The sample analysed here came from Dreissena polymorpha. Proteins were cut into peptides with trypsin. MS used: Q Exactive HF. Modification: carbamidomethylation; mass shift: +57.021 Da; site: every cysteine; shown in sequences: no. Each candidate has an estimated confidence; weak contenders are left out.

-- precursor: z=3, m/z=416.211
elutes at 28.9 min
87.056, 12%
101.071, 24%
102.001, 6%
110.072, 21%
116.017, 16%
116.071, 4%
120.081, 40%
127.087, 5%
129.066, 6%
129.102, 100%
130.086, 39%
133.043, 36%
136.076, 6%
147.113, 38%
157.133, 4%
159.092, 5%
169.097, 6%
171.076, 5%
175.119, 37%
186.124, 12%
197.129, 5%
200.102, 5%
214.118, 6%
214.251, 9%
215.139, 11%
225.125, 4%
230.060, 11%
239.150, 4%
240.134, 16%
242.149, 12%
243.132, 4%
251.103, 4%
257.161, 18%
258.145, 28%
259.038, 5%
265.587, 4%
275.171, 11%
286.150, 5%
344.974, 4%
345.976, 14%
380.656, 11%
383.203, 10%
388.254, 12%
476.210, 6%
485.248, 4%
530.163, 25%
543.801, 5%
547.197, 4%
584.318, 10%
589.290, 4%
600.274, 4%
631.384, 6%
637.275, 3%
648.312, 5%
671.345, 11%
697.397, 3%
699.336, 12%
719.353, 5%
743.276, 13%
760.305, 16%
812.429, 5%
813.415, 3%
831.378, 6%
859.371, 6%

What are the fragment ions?
147.113 y1+ +K, 275.171 y2+ +Q, 388.254 y3+ +L, 543.801 y9++, 547.197 b4+, 760.305 b6+ +VN, 380.656 b6++, 859.371 b7+ +V, 129.102 y1-H2O+, 130.086 y1-NH3+, 257.161 y2-H2O+, 258.145 y2-NH3+, 530.163 b4-NH3+, 265.587 b4-NH3++, 743.276 b6-NH3+, 133.043 a1+, 831.378 a7+, 485.248 int. DRVN, 87.056 imm. N, 101.071 imm. Q

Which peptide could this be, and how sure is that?
1. CDDRVNVLQK | near certain, 99%

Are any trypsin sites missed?
Yes; the enzyme missed 1, after R4.

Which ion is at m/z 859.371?
Identity of m/z 859.371: b7+ - the first 7 residues (CDDRVNV), charge 1+.

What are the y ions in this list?
y1, y2, y3 and y9.

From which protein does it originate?
C-type lectin domain-containing protein (DPMN_160542, A0A9D4ENN9), residues 241 to 250.